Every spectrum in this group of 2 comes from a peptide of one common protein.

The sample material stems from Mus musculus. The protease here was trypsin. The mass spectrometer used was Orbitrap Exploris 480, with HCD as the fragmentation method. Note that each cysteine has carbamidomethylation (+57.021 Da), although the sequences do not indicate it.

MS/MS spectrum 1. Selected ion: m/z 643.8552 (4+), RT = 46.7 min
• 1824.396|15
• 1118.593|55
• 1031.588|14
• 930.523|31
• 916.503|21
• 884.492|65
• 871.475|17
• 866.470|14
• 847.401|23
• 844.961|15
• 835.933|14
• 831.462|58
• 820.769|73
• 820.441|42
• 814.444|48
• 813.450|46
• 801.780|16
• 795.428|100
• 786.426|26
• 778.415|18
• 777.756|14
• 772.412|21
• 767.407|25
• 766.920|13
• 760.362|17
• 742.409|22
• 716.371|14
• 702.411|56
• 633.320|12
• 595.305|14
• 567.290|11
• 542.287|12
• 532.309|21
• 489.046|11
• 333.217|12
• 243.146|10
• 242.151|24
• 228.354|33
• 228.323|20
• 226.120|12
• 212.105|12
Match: LGATAEKAAAVGTANKSTVEGIQASVK
Probability correct: 0.99
Annotation:
• 1824.396|15 ?
• 1118.593|55 y11
• 1031.588|14 y10
• 930.523|31 y9
• 916.503|21 ?
• 884.492|65 b10
• 871.475|17 b19 2+
• 866.470|14 b10-H2O
• 847.401|23 ?
• 844.961|15 y17 2+
• 835.933|14 ?
• 831.462|58 y8
• 820.769|73 y26 3+ isotope
• 820.441|42 y26 3+
• 814.444|48 y8-NH3
• 813.450|46 b9
• 801.780|16 ?
• 795.428|100 y16 2+
• 786.426|26 y16-H2O 2+
• 778.415|18 ?
• 777.756|14 y24 3+
• 772.412|21 ?
• 767.407|25 ?
• 766.920|13 y15 2+
• 760.362|17 ?
• 742.409|22 b8
• 716.371|14 ?
• 702.411|56 y7
• 633.320|12 ?
• 595.305|14 ?
• 567.290|11 ?
• 542.287|12 ?
• 532.309|21 y5
• 489.046|11 ?
• 333.217|12 y3
• 243.146|10 internal NK
• 242.151|24 b3
• 228.354|33 ?
• 228.323|20 ?
• 226.120|12 ?
• 212.105|12 ?

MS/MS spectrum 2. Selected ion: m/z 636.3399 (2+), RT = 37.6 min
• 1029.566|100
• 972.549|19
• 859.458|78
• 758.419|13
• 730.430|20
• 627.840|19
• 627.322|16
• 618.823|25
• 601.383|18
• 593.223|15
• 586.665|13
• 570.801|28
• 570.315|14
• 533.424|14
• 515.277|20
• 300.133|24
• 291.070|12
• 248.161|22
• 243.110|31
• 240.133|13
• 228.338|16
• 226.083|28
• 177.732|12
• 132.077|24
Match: NQGIEEALKNR
Probability correct: 0.99
Annotation:
• 1029.566|100 y9
• 972.549|19 y8
• 859.458|78 y7
• 758.419|13 ?
• 730.430|20 y6
• 627.840|19 precursor-NH3 2+
• 627.322|16 precursor-H2O 2+
• 618.823|25 ?
• 601.383|18 y5
• 593.223|15 ?
• 586.665|13 ?
• 570.801|28 y10-NH3 2+
• 570.315|14 y10-H2O 2+
• 533.424|14 ?
• 515.277|20 ?
• 300.133|24 b3
• 291.070|12 ?
• 248.161|22 ?
• 243.110|31 b2
• 240.133|13 ?
• 228.338|16 ?
• 226.083|28 b2-NH3
• 177.732|12 ?
• 132.077|24 ?

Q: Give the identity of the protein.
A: Vinculin (Vcl, Q64727).

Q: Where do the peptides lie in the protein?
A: NQGIEEALKNR (220-230), LGATAEKAAAVGTANKSTVEGIQASVK (640-666).

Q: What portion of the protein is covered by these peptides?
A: The peptides cover 38 of the 1066 residues, i.e. 4%.